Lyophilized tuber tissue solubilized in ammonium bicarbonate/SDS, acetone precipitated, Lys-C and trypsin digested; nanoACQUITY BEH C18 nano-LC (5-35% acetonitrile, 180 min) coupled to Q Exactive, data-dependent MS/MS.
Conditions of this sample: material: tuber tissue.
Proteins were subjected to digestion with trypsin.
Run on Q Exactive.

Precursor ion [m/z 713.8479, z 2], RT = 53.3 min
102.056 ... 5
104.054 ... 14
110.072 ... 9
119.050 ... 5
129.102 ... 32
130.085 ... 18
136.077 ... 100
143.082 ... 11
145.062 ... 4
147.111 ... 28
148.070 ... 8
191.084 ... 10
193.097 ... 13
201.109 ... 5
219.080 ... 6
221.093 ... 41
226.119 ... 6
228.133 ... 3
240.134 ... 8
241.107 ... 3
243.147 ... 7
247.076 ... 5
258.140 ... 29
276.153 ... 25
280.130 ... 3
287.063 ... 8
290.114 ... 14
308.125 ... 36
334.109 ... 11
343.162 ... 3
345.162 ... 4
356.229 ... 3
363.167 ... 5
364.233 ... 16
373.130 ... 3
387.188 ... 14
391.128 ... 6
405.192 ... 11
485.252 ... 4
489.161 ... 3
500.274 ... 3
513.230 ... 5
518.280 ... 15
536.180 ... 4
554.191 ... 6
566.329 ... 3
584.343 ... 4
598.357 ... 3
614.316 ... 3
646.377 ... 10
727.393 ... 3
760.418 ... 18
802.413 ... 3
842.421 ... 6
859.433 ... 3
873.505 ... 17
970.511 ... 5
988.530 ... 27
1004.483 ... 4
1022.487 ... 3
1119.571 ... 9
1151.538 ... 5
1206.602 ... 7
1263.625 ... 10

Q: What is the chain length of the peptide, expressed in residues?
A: 12 residues in total.

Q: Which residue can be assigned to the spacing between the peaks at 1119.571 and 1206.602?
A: Between the peaks lies a gap of 87.031, matching serine (S), for which the residue mass is 87.032.

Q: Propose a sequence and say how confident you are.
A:
1. YGSMDLNKLEEK, 0.99

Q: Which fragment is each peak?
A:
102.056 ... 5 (E immonium)
104.054 ... 14 (M immonium)
110.072 ... 9 (n/a)
119.050 ... 5 (n/a)
129.102 ... 32 (y1-H2O+)
130.085 ... 18 (y1-NH3+)
136.077 ... 100 (Y immonium)
143.082 ... 11 (n/a)
145.062 ... 4 (internal GS)
147.111 ... 28 (y1+)
148.070 ... 8 (n/a)
191.084 ... 10 (internal SM-CO)
193.097 ... 13 (a2+)
201.109 ... 5 (n/a)
219.080 ... 6 (internal SM)
221.093 ... 41 (b2+)
226.119 ... 6 (n/a)
228.133 ... 3 (internal LN)
240.134 ... 8 (n/a)
241.107 ... 3 (n/a)
243.147 ... 7 (n/a)
247.076 ... 5 (internal MD)
258.140 ... 29 (y2-H2O+)
276.153 ... 25 (y2+)
280.130 ... 3 (a3+)
287.063 ... 8 (n/a)
290.114 ... 14 (b3-H2O+)
308.125 ... 36 (b3+)
334.109 ... 11 (internal SMD)
343.162 ... 3 (internal DLN)
345.162 ... 4 (n/a)
356.229 ... 3 (internal LNK)
363.167 ... 5 (n/a)
364.233 ... 16 (n/a)
373.130 ... 3 (n/a)
387.188 ... 14 (y3-H2O+)
391.128 ... 6 (internal GSMD)
405.192 ... 11 (y3+)
485.252 ... 4 (n/a)
489.161 ... 3 (n/a)
500.274 ... 3 (y4-H2O+)
513.230 ... 5 (n/a)
518.280 ... 15 (y4+)
536.180 ... 4 (b5-H2O+)
554.191 ... 6 (b5+)
566.329 ... 3 (n/a)
584.343 ... 4 (n/a)
598.357 ... 3 (n/a)
614.316 ... 3 (n/a)
646.377 ... 10 (y5+)
727.393 ... 3 (n/a)
760.418 ... 18 (y6+)
802.413 ... 3 (n/a)
842.421 ... 6 (n/a)
859.433 ... 3 (n/a)
873.505 ... 17 (y7+)
970.511 ... 5 (y8-H2O+)
988.530 ... 27 (y8+)
1004.483 ... 4 (b9-H2O+)
1022.487 ... 3 (b9+)
1119.571 ... 9 (y9+)
1151.538 ... 5 (b10+)
1206.602 ... 7 (y10+)
1263.625 ... 10 (y11+)

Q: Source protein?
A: Alpha-1,4 glucan phosphorylase L-1 isozyme, chloroplastic/amyloplastic (P04045), residues 467 to 478 (other genes whose proteins hold it: 1).

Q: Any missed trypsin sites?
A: The enzyme failed to cut after K8, giving a count of 1.